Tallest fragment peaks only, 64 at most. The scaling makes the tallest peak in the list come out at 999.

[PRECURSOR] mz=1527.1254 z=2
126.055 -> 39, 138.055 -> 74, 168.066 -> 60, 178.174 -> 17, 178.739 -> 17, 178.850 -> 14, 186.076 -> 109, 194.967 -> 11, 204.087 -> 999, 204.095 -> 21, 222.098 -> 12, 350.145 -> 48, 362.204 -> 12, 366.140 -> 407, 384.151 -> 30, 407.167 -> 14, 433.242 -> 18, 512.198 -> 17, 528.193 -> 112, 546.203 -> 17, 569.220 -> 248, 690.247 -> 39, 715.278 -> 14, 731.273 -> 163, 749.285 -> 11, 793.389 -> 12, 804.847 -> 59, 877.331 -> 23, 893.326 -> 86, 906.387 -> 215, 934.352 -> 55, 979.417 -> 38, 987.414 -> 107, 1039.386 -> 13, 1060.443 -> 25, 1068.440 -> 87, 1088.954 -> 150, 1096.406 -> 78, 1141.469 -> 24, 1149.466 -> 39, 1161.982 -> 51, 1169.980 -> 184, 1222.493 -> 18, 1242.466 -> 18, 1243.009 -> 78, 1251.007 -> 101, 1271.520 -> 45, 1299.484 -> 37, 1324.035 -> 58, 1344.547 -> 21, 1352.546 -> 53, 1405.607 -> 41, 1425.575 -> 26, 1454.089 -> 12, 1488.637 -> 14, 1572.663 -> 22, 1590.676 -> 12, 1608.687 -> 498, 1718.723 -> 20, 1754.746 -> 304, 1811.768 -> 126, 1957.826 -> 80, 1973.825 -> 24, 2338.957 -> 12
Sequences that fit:
  DYGNYTC(+57.02)VATNK with an N-glycan of about 1648 Da, composition not settled 0.90
Neutral mass: 3052.236 Da
Explained peaks: {"204.087": "HexNAc", "1608.687": "Y1", "366.140": "HexHexNAc", "1754.746": "Y1+Fuc", "906.387": "Y2^2", "1811.768": "Y2", "528.193": "Hex2HexNAc", "186.076": "HexNAc-H2O", "987.414": "Y3^2", "1068.440": "Y4^2", "1957.826": "Y2+Fuc", "138.055": "HexNAc fragment", "168.066": "HexNAc-2H2O", "804.847": "Y1^2", "1405.607": "Y0", "1149.466": "Y5^2", "979.417": "Y2+Fuc^2", "1973.825": "Y3", "1242.466": "b(11)-NH3", "433.242": "y(4)", "512.198": "HexHexNAcFuc", "793.389": "y(7)", "362.204": "y(3)"}

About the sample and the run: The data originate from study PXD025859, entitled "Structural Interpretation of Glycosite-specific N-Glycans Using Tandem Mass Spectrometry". Sample conditions: organism: Mus musculus; material: brain; treatment: sialidase. The peptides result from digestion with trypsin. Measured on Orbitrap Fusion Lumos (HCD).